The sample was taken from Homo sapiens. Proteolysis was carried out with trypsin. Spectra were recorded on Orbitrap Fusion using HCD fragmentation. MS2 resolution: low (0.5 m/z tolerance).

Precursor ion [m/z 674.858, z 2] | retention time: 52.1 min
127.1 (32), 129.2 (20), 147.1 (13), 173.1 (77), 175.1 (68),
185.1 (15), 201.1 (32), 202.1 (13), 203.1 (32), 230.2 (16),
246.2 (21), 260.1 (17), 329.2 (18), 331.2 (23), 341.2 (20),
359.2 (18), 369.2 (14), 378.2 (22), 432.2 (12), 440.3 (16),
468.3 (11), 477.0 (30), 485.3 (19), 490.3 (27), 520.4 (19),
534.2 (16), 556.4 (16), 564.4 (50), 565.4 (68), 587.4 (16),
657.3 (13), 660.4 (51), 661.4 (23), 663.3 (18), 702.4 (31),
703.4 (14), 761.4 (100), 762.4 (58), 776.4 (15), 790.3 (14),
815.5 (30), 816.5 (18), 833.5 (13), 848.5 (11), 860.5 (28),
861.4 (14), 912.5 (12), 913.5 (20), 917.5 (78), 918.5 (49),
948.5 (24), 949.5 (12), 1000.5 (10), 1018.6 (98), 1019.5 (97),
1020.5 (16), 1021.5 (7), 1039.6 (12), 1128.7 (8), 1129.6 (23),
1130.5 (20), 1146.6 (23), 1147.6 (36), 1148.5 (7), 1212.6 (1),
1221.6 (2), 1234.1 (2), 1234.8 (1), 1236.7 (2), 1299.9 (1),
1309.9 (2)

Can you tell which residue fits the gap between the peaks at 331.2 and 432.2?
The spacing of 101.0 matches threonine (T), whose residue mass is 101.0.

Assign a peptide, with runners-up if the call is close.
  AMQTGVTGIMIAR [confident]

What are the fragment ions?
761.4 y7, 1018.6 y10, 917.5 y9, 175.1 y1 or a2, 762.4 y7+i, 660.4 y6, 918.5 y9+i, 203.1 b2, 860.5 y8, 490.3 y4, 1146.6 y11, 331.2 b3, 1129.6 y11-NH3, 661.4 y6+i, 246.2 y2, 341.2 y3-H2O, 1130.5 y11-NH3+i, 359.2 y3, 185.1 b2-H2O, 861.4 y8+i, 432.2 b4, 1000.5 y10-H2O, 1128.7 y11-H2O

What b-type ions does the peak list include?
b2, b3 and b4.

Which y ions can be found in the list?
y2, y3, y4, y6, y7, y8, y9, y10 and y11.

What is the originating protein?
tRNA-dihydrouridine(47) synthase [NAD(P)(+)]-like (DUS3L, Q96G46), residues 509 to 521.

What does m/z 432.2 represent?
The annotation at m/z 432.2 is b4, which stands for the first 4 residues (AMQT), charge 1+.